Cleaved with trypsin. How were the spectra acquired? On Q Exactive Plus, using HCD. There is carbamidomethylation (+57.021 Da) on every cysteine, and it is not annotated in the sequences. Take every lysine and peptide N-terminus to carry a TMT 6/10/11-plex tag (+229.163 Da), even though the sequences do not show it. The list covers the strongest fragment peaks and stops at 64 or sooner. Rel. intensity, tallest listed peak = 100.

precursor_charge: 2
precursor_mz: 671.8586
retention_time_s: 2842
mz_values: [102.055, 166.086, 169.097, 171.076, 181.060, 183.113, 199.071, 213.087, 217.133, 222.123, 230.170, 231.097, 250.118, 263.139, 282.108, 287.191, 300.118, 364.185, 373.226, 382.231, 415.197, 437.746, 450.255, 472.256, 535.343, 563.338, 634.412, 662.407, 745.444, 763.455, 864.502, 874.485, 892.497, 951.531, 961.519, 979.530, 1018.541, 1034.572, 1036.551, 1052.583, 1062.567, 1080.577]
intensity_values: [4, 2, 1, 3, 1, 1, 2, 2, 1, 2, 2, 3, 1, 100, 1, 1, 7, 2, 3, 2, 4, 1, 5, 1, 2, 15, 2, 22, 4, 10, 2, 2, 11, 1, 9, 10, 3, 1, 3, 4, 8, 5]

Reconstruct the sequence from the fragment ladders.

The precursor is at m/z 671.8586, its charge is 2+, and its neutral mass is 1341.703 Da.

y series, read from the C-terminus, starting from water plus a proton (19.018):
y1 166.086: +147.068 = F
y2 263.139: +97.053 = P
y3 364.185: +101.046 = T
MH+ exceeds the last y ion by 978.52, corresponding to an unread stretch

b ions, from the N-terminus, starting at a proton (1.007):
b1 287.191: +286.184 = G with the terminal +229.16
b2 450.255: +163.064 = Y
b3 563.338: +113.083 = L/I
b4 662.407: +99.069 = V
b5 763.455: +101.048 = T
b6 892.497: +129.042 = E
b7 979.530: +87.033 = S
b8 1080.577: +101.047 = T
Mass difference, last b ion to MH+ minus H2O: 244.12 = possibly F + P, or L/I + M (order not shown)

The peptide that matches is GYLVTESTPF, with a calculated mass of 1341.702 Da. The masses do not tell L from I, so that choice is not read from the ladders.

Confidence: 99%
Ions assigned: 102.055 = imm(E) | 166.086 = y1 | 213.087 = int. TE-H2O | 230.170 = intact tag | 231.097 = int. TE | 263.139 = y2 | 287.191 = b1 | 364.185 = y3 | 450.255 = b2 | 535.343 = a3 | 563.338 = b3 | 634.412 = a4 | 662.407 = b4 | 745.444 = b5-H2O | 763.455 = b5 | 864.502 = a6 | 874.485 = b6-H2O | 892.497 = b6 | 951.531 = a7 | 961.519 = b7-H2O | 979.530 = b7 | 1052.583 = a8 | 1062.567 = b8-H2O | 1080.577 = b8